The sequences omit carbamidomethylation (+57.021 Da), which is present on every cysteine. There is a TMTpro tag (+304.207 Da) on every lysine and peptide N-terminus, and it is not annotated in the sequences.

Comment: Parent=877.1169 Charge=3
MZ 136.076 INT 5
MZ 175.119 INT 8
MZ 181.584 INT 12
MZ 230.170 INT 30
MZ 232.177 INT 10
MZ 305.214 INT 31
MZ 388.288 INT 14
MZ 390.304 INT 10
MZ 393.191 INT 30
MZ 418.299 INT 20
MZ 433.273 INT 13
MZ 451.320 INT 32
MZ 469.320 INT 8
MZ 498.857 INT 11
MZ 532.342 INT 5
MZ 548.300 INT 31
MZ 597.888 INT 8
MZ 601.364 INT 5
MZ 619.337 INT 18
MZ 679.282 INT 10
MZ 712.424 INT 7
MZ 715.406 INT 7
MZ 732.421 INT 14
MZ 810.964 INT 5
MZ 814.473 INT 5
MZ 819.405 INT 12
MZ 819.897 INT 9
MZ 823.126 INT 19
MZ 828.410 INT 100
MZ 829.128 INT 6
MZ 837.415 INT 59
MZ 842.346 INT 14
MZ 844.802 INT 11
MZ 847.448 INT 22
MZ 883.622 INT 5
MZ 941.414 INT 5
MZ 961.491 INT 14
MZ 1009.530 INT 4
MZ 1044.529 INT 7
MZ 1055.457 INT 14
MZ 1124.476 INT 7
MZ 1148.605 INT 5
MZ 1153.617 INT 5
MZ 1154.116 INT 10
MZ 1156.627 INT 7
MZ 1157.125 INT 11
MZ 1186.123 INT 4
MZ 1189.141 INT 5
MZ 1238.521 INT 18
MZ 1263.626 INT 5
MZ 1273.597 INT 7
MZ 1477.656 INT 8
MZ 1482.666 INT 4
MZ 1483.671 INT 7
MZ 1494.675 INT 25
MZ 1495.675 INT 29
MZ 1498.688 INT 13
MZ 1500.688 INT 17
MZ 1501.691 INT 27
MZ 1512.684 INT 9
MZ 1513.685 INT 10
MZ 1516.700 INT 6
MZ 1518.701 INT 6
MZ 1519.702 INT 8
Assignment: QDALDNT[Phospho]NDM[Oxidation]DLKK, very high, 99%
Modifications: phosphorylation on T7 and oxidation on M10; Elemental formula: C89[13C]21H185N22[15N]6O40PS; Calculated monoisotopic mass: 2628.3288 Da; Backbone bonds with an ion: 9 of 13; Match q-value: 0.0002; Taxon: Plasmodium falciparum; Precursor neutral mass: 2628.329 Da; Order not fixed by the main ion series: T7-D11
Peak annotations:
305.21 → tag ion
433.27 → b1
451.32 → y1
498.86 → y3^2+
548.30 → b2
619.34 → b3
732.42 → b4
847.45 → b5
883.62 → y2
961.49 → b6
1044.53 → b7-H3PO4
1273.60 → b9-H3PO4

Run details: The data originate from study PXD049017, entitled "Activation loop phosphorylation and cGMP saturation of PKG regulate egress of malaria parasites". Sample species: Plasmodium falciparum 3D7. The sample: strain: 3D7; material: schizonts; treatment: compound 2 for 2 h then washout for 15 min; extract: phosphopeptides (SMOAC TiO2 and Fe-NTA), high pH reversed-phase fraction; tmt mix: PKG-GFP control, pkg T695A and pkg T695E lines (rapamycin treated), 3 biological x 2 technical replicates; fraction: 4. Cleavage enzyme: trypsin. The mass spectrometer used was Orbitrap Eclipse, with HCD as the fragmentation method.